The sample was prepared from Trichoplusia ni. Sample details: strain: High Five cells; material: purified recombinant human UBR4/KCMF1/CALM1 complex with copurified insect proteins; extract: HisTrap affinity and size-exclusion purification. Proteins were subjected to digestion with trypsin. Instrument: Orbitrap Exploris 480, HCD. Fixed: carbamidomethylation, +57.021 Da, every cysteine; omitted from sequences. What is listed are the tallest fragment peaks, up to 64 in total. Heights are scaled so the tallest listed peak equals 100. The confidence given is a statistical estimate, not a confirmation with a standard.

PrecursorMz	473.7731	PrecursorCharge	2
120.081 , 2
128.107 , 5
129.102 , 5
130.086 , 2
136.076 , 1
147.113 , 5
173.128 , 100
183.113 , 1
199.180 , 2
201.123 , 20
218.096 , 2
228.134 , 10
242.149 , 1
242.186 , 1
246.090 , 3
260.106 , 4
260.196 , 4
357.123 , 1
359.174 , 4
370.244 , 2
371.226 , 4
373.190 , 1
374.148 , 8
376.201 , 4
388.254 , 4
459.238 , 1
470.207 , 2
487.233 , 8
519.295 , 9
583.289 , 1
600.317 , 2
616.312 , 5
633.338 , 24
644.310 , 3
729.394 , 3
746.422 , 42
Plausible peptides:
1. SIINMQLK (confidence 99%)
Chemical formula: C41H75N11O12S
Explained intensity: 92%
Protein: Lysosomal-trafficking regulator (LOC113497450, A0A7E5VWT8)
Location: 2065-2072
Measured neutral mass: 945.532 Da
Stretches of unproven order: S1-I2
Peak labels: 173.13: a2, 746.42: y6, 633.34: y5, 201.12: b2, 228.13: int IN, 519.30: y4, 374.15: int NMQ, 487.23: int INMQ, 129.10: y1-H2O, 616.31: y5-NH3, 147.11: y1, 371.23: y3-NH3, 359.17: int INM, 260.20: y2, 388.25: y3, 260.11: int MQ, 246.09: int NM, 729.39: y6-NH3, 370.24: y3-H2O, 130.09: y1-NH3, 218.10: int NM-CO, 373.19: int MQL, 183.11: b2-H2O, 242.15: int QL, 242.19: y2-H2O